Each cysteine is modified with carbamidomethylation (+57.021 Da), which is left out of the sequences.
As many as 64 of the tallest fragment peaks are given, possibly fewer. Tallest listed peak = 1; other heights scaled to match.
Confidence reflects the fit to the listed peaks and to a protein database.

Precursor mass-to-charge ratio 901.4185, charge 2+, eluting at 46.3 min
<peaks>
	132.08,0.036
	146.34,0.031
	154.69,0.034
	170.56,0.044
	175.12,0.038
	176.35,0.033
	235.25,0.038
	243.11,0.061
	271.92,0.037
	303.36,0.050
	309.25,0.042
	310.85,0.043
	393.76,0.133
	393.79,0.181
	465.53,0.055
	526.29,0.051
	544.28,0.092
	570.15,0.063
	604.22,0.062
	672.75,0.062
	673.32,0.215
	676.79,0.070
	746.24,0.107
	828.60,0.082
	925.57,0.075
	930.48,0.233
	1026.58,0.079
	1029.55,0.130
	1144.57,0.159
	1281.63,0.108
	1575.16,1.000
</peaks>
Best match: NQYDHDVSIWSPQGR, probability 99%
Modified residues: none; Calculated monoisotopic mass: 1800.8180 Da; Intensity explained: 24%; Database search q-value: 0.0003; Source protein: Proteasome subunit alpha type (A0A5K4F0M9); Precursor neutral mass: 1800.822 Da
Peaks accounted for: y(8) at 930.48, y(10) at 1144.57, y(9) at 1029.55, y(11) at 1281.63, y(5) at 544.28, b(2) at 243.11, y(1) at 175.12

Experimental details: organism=Schistosoma mansoni. Conditions of this sample: material: esophageal fragment of adult worm; time: adult, 45 days after mouse infection. The protease used was trypsin. The mass spectrometer used for acquisition was Q Exactive HF.